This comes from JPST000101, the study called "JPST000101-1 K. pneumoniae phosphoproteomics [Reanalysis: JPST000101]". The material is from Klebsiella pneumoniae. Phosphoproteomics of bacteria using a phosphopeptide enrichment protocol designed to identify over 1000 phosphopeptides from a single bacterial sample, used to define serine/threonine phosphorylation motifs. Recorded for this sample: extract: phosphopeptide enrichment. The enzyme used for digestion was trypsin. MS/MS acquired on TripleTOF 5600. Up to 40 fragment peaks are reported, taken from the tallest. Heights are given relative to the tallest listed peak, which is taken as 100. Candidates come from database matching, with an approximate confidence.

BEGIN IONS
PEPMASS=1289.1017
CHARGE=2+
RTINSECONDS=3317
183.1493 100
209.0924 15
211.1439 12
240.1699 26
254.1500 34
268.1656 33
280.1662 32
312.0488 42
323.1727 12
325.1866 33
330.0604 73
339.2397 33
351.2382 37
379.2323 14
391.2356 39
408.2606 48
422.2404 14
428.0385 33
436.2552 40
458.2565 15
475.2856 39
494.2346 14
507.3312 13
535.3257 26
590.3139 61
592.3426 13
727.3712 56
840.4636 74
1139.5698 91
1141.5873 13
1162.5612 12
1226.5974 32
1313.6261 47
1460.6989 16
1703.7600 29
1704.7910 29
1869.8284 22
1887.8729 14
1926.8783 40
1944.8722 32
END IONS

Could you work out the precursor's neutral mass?
It is 2576.189 Da, since (m/z − 1.00728) × 2 gives that value.

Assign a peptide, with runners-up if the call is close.
VGPIS[Phospho]VGPSGGEFSSPSDLHDQLSK
Probability: 0.90
Other candidates: VGPISVGPS[Phospho]GGEFSSPSDLHDQLSK, probability 0.10
The site of the modification is ambiguous.

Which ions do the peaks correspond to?
y4 (475.29), y5 (590.31), y6 (727.37), y7 (840.46), y10 (1139.57), y11 (1226.60), y12 (1313.63), y13 (1460.70), y16 (1703.76), y18 (1887.87), y19 (1944.87), b3 (254.15), y4-NH3 (458.26), y18-H2O (1869.83), y19-H2O (1926.88), b5-H3PO4 (436.26), b6-H3PO4 (535.33), b7-H3PO4 (592.34), internal-PI-CO (183.15), internal-PI (211.14), internal-GPI (268.17), internal-LHDQ (494.23)

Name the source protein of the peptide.
DUF1471 domain-containing protein (H7U16_09620, A0A7X1HWT5), residues 38 to 62 (not unique: other genes encoding it, 4).

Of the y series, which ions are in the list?
y4, y5, y6, y7, y10, y11, y12, y13, y16, y18 and y19.

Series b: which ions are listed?
b3.